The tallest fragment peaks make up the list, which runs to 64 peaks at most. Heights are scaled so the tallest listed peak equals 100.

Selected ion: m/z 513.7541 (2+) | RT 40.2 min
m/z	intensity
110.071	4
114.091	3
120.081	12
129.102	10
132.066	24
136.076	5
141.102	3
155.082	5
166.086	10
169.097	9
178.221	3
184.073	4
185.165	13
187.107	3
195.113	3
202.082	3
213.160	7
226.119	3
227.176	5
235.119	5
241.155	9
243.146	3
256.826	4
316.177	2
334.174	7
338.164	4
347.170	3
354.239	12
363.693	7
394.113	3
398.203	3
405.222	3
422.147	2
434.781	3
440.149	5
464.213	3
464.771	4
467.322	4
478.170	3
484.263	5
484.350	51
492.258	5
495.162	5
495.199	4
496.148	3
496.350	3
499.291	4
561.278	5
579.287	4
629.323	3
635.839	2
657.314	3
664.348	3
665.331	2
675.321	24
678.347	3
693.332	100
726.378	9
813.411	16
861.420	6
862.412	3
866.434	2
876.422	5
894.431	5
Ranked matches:
  HPAVSSNPAF (55%)
  HPVASSNPAF (20%)
Peak labels for the leading candidate: [(693.332, "b7"), (675.321, "b7-18"), (120.081, "immonium F"), (166.086, "y1"), (334.174, "y3"), (861.420, "b9"), (492.258, "b5"), (235.119, "b2"), (561.278, "b6-18"), (338.164, "b7-18(2+)"), (579.287, "b6"), (110.071, "immonium H"), (347.170, "b7(2+)"), (405.222, "b4")]

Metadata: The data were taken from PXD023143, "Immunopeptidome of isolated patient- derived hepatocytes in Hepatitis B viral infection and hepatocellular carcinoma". The sample was sourced from Homo sapiens. Sample details: extract: HLA-I bound peptides (immunoprecipitation). Digestion protocol: none (no protease). The mass spectrometer used was Orbitrap Fusion Lumos, with HCD as the fragmentation method.